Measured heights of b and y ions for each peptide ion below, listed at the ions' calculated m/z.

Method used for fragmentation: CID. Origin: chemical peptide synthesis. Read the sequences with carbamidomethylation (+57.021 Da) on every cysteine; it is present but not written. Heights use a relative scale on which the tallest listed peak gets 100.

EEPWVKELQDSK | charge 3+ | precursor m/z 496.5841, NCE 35
147.113 1 y1+
175.090 1 y3++
234.145 6 y2+
239.119 1 y4++
259.092 2 b2+
295.661 1 y5++
349.172 3 y3+
356.145 1 b3+
360.182 1 y6++
424.230 100 y7++
473.764 18 y8++
477.230 12 y4+
506.261 1 b8++
542.225 1 b4+
566.803 7 y9++
570.290 1 b9++
590.314 3 y5+
615.330 58 y10++
627.804 3 b10++
641.293 1 b5+
671.320 1 b11++
679.851 1 y11++
719.357 2 y6+
769.388 1 b6+
847.452 1 y7+
1011.515 1 b8+

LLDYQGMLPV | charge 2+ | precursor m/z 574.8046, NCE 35
215.139 66 y2+
227.175 5 b2+
328.223 21 y3+
342.202 2 b3+
459.264 9 y4+
505.266 9 b4+
516.285 82 y5+
633.324 14 b5+
644.344 5 y6+
807.407 3 y7+
821.386 27 b7+
922.434 2 y8+
934.470 100 b8+
1031.523 4 b9+
1035.518 1 y9+

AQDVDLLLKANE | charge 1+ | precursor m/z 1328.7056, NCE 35
414.198 1 b4+
461.235 11 y4+
529.225 3 b5+
574.320 16 y5+
642.309 7 b6+
687.404 7 y6+
755.393 21 b7+
800.488 19 y7+
868.477 32 b8+
915.515 7 y8+
996.572 8 b9+
1014.583 17 y9+
1067.609 100 b10+
1129.610 8 y10+
1181.652 76 b11+
1257.668 1 y11+

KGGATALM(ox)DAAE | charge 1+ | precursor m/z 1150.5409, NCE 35
405.162 1 y4+
415.230 3 b5+
486.267 8 b6+
552.197 3 y5+
599.351 24 b7+
665.281 7 y6+
736.318 3 y7+
746.387 11 b8+
837.366 3 y8+
861.413 70 b9+
908.403 2 y9+
932.451 40 b10+
965.424 7 y10+
1003.488 100 b11+
1022.446 23 y11+

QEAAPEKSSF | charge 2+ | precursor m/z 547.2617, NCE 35
166.086 2 y1+
253.118 2 y2+
258.108 5 b2+
299.148 1 y5++
329.146 5 b3+
340.150 1 y3+
347.674 16 y6++
377.690 1 b7++
383.193 27 y7++
400.183 10 b4+
418.711 1 y8++
421.206 1 b8++
464.722 4 b9++
468.245 3 y4+
483.232 1 y9++
497.235 1 b5+
597.288 2 y5+
626.278 1 b6+
694.341 100 y6+
754.373 1 b7+
765.378 7 y7+
836.415 12 y8+
841.405 1 b8+
928.437 1 b9+
965.457 1 y9+

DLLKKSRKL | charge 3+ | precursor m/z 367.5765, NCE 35
132.102 1 y1+
208.653 1 y3++
229.118 8 b2+
252.169 2 y4++
260.197 1 y2+
299.700 1 b5++
316.216 3 y5++
342.202 2 b3+
343.216 1 b6++
380.264 14 y6++
416.298 1 y3+
421.266 1 b7++
436.806 100 y7++
470.297 1 b4+
485.314 18 b8++
493.348 5 y8++
503.330 4 y4+
598.392 1 b5+
631.425 6 y5+
759.520 1 y6+
841.525 1 b7+

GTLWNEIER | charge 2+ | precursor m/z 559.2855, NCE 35
159.076 1 b2+
175.119 7 y1+
272.160 6 b3+
304.162 20 y2+
330.669 1 y5++
417.246 21 y3+
423.709 11 y6++
458.240 28 b4+
480.251 98 y7++
530.775 4 y8++
546.288 18 y4+
572.283 4 b5+
660.331 100 y5+
701.325 5 b6+
814.409 6 b7+
846.410 89 y6+
943.452 8 b8+
959.495 12 y7+

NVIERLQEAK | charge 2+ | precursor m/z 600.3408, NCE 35
214.119 14 b2+
218.150 35 y2+
306.677 1 b5++
327.203 10 b3+
347.193 7 y3+
363.219 1 b6++
372.722 2 y6++
427.248 1 b7++
437.243 2 y7++
456.245 3 b4+
475.251 6 y4+
491.769 4 b8++
493.785 58 y8++
527.288 6 b9++
543.319 19 y9++
588.335 7 y5+
612.346 10 b5+
725.430 12 b6+
744.436 23 y6+
853.489 31 b7+
873.479 31 y7+
982.532 100 b8+
986.563 56 y8+
1053.569 42 b9+
1085.631 1 y9+

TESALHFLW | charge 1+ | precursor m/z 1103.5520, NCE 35
318.130 1 b3+
318.181 1 y2+
389.167 1 b4+
465.250 1 y3+
502.251 1 b5+
602.309 13 y4+
639.310 20 b6+
715.393 3 y5+
786.378 61 b7+
786.430 61 y6+
873.462 6 y7+
899.462 100 b8+
1002.504 1 y8+

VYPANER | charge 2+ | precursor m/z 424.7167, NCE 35
175.119 4 y1+
245.124 2 y4++
263.139 48 b2+
293.651 68 y5++
304.162 4 y2+
360.192 6 b3+
375.182 8 y6++
418.204 43 y3+
431.229 1 b4+
489.242 2 y4+
545.272 11 b5+
586.294 100 y5+
674.314 1 b6+
749.358 1 y6+